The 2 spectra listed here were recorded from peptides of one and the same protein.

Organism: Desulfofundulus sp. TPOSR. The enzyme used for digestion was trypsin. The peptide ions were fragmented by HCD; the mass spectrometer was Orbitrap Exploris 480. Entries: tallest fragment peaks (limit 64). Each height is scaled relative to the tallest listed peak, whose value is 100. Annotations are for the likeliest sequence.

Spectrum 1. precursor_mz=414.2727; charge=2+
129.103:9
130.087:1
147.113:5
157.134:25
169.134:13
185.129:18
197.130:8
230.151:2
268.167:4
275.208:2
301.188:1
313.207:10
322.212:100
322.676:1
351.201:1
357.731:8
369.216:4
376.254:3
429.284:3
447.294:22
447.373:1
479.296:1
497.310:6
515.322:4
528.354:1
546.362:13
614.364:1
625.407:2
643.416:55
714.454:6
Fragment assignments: 147.113 -> y1 +K, 275.208 -> y2 +K, 376.254 -> y3 +T, 447.294 -> y4 +A, 546.362 -> y5 +V, 643.416 -> y6 +P, 322.212 -> y6++, 714.454 -> y7 +A, 357.731 -> y7++, 185.129 -> b2 +LA, 129.103 -> y1-H2O, 130.087 -> y1-NH3, 429.284 -> y4-H2O, 528.354 -> y5-H2O, 625.407 -> y6-H2O, 313.207 -> y6-H2O++, 157.134 -> a2, 169.134 -> PV-CO internal, 197.130 -> PV internal, 230.151 -> TK internal, 268.167 -> APV internal, 301.188 -> ATK internal, 369.216 -> PVAT internal, 497.310 -> PVATK internal
Likeliest peptide: LAPVATKK (confident, 99%)

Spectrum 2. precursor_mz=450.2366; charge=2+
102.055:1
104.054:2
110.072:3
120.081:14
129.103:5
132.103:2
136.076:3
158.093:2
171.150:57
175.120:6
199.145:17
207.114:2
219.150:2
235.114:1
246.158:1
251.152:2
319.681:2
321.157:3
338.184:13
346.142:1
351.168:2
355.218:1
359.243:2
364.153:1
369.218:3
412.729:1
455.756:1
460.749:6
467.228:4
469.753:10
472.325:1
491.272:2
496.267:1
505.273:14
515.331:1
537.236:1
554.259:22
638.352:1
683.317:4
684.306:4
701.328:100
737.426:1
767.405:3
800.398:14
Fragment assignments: 175.120 -> y1 +R, 338.184 -> y2 +Y, 467.228 -> y3 +E, 554.259 -> y4 +S, 701.328 -> y5 +F, 351.168 -> y5++, 800.398 -> y6 +V, 199.145 -> b2 +VV, 158.093 -> y1-NH3, 321.157 -> y2-NH3, 537.236 -> y4-NH3, 683.317 -> y5-H2O, 684.306 -> y5-NH3, 171.150 -> a2, 346.142 -> FSE-H2O internal, 364.153 -> FSE internal, 102.055 -> imm E, 120.081 -> imm F, 136.076 -> imm Y
Likeliest peptide: VVFSEYR (confident, 99%)

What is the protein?
Mandelate racemase/muconate lactonizing enzyme family protein (GFC01_00335, A0A6N7ILC9, Desulfofundulus thermobenzoicus).

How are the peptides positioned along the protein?
VVFSEYR (34-40), LAPVATKK (62-69).

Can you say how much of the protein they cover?
15 of 388 residues, which is 4%.